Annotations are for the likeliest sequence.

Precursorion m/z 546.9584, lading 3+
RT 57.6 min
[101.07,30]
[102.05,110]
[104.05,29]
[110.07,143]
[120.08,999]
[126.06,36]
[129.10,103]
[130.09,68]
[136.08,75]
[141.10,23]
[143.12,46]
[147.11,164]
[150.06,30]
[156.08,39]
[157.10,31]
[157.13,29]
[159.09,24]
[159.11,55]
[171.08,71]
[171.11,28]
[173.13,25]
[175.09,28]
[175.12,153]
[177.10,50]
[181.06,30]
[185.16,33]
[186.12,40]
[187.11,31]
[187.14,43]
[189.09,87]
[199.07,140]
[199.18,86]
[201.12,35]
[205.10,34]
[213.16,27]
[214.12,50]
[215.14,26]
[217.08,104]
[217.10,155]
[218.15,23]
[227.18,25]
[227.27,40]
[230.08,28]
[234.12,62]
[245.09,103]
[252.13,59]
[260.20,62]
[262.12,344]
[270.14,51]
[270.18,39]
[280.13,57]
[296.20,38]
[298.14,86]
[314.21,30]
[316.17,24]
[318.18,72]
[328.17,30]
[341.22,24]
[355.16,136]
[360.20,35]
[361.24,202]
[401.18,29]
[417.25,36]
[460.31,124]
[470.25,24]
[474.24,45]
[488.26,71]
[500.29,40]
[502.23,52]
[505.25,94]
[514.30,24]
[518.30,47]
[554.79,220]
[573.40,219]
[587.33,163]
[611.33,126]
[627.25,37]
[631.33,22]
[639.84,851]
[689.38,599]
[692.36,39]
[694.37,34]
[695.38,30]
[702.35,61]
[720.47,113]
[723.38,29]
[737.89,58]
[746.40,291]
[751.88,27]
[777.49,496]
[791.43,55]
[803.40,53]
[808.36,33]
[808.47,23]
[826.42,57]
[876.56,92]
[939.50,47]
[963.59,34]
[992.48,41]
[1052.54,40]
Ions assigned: none made
Best hit: unknown

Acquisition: Cleaved with trypsin. Dissociation method: HCD.